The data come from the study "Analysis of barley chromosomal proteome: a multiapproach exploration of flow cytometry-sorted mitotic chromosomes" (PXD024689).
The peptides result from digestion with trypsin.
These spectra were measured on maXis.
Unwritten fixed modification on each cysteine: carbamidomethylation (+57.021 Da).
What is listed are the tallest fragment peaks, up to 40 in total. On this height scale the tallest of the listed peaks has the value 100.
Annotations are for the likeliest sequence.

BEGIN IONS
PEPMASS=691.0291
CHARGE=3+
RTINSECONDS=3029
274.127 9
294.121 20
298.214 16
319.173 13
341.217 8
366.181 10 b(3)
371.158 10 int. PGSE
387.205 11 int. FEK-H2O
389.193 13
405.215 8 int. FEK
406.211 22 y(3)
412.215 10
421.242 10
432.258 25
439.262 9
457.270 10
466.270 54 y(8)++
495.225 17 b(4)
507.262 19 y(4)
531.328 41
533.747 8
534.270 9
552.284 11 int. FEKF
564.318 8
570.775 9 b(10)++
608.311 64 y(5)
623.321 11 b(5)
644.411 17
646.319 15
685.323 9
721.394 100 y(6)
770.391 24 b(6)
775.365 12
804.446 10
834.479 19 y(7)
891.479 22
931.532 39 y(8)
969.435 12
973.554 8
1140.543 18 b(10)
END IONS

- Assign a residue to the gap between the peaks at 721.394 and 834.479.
  Here the gap is 113.085, a match for leucine or isoleucine (L/I) with its residue mass of 113.084.

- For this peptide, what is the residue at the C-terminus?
  K, lysine.

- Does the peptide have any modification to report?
  None to report.

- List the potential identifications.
  FAFEKFPGSEPILTTQMK
Certainty: firm

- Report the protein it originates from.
  Carbamoyl phosphate synthase arginine-specific large chain, chloroplastic (LOC123443736, A0A8I6XMW4), residues 432 to 449.

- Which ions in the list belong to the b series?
  b3, b4, b5, b6 and b10.

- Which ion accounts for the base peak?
  The peak at m/z 721.394 is assigned to y(6), which represents the last 6 residues (LTTQMK), charge 1+.